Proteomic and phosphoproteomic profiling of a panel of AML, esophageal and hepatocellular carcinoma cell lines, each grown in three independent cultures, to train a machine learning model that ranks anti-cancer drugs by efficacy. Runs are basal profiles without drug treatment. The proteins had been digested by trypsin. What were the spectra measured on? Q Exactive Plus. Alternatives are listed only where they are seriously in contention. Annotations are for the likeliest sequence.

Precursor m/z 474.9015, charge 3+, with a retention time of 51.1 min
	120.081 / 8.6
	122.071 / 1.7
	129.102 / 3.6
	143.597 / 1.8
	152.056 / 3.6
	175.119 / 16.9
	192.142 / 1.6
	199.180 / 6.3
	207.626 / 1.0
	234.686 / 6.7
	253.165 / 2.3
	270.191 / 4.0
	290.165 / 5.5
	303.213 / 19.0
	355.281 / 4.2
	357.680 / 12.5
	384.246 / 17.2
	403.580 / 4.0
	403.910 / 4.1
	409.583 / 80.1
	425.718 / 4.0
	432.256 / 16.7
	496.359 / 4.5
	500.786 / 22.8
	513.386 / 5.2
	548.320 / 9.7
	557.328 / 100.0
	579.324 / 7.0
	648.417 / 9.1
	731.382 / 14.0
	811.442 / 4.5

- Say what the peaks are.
  y1 +R at 175.119, y2 +K at 303.213, y3 +E at 432.256, y4 +F at 579.324, y4++ at 290.165, b3++ +ILR at 192.142, b4 +L at 496.359, y2-NH3++ at 143.597, y3-H2O++ at 207.626, a2 at 199.180, a3 at 355.281, F immonium at 120.081

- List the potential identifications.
  ILRLS(+79.97)T(+79.97)FEKR [95%]

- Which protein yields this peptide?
  Serine/threonine-protein kinase 10 (STK10, O94804), residues 9 to 18.

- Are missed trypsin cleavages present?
  Missed after R3 and K9; count 2.

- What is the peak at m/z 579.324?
  Identity of m/z 579.324: y4 - the last 4 residues (FEKR), charge 1+.